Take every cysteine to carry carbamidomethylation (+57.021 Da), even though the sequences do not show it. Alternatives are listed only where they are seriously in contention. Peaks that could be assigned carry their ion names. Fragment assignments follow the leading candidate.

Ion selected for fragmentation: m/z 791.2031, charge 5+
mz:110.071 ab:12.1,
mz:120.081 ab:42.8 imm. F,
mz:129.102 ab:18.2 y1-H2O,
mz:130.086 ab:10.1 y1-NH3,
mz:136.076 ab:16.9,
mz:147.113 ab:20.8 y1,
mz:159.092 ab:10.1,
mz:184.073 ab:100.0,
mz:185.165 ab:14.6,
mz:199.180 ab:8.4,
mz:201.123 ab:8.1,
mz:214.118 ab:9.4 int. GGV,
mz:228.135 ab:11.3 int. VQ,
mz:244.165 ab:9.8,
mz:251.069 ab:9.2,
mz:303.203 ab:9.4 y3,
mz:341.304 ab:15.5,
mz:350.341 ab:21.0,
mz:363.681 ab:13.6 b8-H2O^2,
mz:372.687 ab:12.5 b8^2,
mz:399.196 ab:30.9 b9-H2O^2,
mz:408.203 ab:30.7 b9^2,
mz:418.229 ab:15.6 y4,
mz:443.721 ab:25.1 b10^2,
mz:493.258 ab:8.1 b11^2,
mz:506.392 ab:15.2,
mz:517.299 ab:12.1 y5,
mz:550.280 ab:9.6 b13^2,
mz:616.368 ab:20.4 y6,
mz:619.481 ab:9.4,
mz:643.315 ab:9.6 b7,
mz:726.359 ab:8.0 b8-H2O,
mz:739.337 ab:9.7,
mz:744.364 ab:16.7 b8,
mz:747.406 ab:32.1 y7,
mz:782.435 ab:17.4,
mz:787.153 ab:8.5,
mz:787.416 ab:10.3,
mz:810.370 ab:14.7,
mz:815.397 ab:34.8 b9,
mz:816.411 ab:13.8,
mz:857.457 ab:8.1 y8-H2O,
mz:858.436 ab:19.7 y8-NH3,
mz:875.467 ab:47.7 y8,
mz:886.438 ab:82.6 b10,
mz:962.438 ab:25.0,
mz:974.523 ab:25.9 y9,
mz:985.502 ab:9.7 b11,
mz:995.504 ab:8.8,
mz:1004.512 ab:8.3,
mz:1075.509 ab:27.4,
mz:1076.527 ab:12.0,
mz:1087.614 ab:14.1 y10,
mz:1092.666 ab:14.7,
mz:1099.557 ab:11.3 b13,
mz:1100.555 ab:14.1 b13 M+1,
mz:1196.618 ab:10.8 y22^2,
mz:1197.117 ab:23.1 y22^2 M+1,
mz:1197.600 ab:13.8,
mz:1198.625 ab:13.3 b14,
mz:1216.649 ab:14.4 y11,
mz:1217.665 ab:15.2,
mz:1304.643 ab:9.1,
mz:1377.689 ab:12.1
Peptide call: RGTGGVDTAAVGGVFDVSNADRLGFSEVELVQMVVDGVK isolated at M+1
Certainty: long shot
Next best: RGTGGVDTAAVGGVFDVSN[Deamidated]ADRLGFSEVELVQMVVDGVK (long shot)
Observed mass: 3950.979 Da (M+1 peak)

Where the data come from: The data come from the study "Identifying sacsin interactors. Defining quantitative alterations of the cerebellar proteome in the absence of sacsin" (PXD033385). Organisms in this study: Homo sapiens and Mus musculus. Recorded for this sample: strain: C57BL/6; material: cerebellum; genotype: wild type; extract: whole tissue lysate (8 M urea); method: Orbitrap Exploris 480. Proteins were cut into peptides with trypsin. The technique used to fragment the peptides was HCD.